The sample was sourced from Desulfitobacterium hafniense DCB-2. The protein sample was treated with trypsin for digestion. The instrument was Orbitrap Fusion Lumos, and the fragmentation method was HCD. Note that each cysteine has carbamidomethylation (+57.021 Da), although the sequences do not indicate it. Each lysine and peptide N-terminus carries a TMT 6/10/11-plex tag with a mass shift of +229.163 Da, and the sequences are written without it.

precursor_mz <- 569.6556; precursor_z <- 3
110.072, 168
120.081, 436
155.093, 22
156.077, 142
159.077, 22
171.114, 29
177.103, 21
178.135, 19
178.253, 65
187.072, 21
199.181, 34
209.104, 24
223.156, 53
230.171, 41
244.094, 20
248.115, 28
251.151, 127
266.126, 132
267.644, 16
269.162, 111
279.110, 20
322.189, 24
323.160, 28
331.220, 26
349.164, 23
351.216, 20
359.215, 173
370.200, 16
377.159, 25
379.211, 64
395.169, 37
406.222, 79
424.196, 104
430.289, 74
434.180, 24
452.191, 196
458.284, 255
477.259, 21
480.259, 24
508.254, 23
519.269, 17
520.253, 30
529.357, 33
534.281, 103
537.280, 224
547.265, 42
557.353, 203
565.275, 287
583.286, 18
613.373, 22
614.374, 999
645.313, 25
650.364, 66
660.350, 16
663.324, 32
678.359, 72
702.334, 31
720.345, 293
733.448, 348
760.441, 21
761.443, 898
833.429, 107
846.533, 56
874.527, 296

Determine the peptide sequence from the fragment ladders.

The precursor at m/z 569.6556 with charge 3+ has a neutral mass of 1705.945 Da.

Beginning at water plus a proton (19.018), read the y ions from the C-terminus:
y1 156.077: +137.059 = H
y2 269.162: +113.085 = L/I
y3 406.222: +137.060 = H
y4 477.259: +71.037 = A
y5 534.281: +57.022 = G
y6 663.324: +129.043 = E
y7 720.345: +57.021 = G
y8 833.429: +113.084 = L/I
Between the last y ion and the whole peptide (MH+): 873.52 = an unassigned stretch

We read the b series from the N-terminus, starting from a proton (1.007):
b1 359.215: +358.208 = E with the terminal +229.16
b2 458.284: +99.069 = V
b3 557.353: +99.069 = V
b4 614.374: +57.021 = G
b5 761.443: +147.069 = F
b6 874.527: +113.084 = L/I

The assignment is EVVGFLLGEGAHLH, and calculation gives its mass as 1705.935 Da. Telling L from I takes more than these masses.

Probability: 99%
Assigned peaks: y1+ 156.077, y2+ 269.162, y3+ 406.222, y4+ 477.259, y5+ 534.281, y5++ 267.644, y6+ 663.324, y7+ 720.345, y8+ 833.429, b1+ 359.215, b2+ 458.284, b3+ 557.353, b4+ 614.374, b5+ 761.443, b6+ 874.527, y2-H2O+ 251.151, y6-H2O+ 645.313, y6-H2O++ 323.160, y7-H2O+ 702.334, a1+ 331.220, a2+ 430.289, a3+ 529.357, a5+ 733.448, a6+ 846.533, internal-GE-CO 159.077, internal-LG 171.114, internal-GE 187.072, internal-AH 209.104, internal-GEG 244.094, internal-GAH 266.126, internal-AHL 322.189, internal-GAHL 379.211, internal-EGAH 395.169, imm. H 110.072, imm. F 120.081, tag ion 230.171